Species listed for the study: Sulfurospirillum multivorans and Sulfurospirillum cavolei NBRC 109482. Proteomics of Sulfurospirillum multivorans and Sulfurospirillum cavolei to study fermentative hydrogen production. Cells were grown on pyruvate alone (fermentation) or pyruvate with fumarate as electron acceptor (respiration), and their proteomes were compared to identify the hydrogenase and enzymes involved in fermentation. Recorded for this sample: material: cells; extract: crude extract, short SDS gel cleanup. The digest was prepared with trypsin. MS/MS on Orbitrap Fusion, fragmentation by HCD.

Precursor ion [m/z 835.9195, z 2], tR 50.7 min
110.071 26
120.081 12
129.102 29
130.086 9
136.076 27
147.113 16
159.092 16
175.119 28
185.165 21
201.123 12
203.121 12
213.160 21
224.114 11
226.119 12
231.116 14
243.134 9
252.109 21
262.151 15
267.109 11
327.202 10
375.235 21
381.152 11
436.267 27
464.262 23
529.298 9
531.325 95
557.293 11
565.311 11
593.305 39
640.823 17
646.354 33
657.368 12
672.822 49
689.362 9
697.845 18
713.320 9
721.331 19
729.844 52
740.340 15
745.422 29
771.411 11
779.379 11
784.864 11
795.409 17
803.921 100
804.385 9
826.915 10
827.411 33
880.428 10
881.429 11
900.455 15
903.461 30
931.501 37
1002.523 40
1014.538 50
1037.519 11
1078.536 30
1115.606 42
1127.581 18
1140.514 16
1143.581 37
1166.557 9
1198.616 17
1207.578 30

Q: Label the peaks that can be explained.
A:
y1 175.119
y2 262.151
y3 375.235
y5 531.325
y6 646.354
y7 745.422
y8 931.501
y9 1078.536
y10 1207.578
y11²⁺ 672.822
y12²⁺ 729.844
y13²⁺ 779.379
b2 213.160
b3 327.202
b4 464.262
b5 593.305
b6 740.340
b9 1140.514
y9-CH4SO 1014.538
y10-CH4SO 1143.581
y11-CH4SO²⁺ 640.823
y12-CH4SO²⁺ 697.845
y12-NH3²⁺ 721.331
a2 185.165
a4 436.267
a5 565.311
p-CH4SO²⁺ 803.921
p-H2O²⁺ 826.915
p-NH3²⁺ 827.411
int. LS 201.123
int. NH-CO 224.114
int. NH 252.109
int. HE 267.109
int. NHE 381.152
imm. H 110.071
imm. W 159.092

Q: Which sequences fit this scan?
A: LVNHEM[Oxidation]WVDGVLSR, probability 99%
Probable co-eluting peptide: MVLEAGGIENPNIGTR (2+), giving b2 231.116, y6 657.368, b8 771.411, b9 900.455, y11 1127.581, y12 1198.616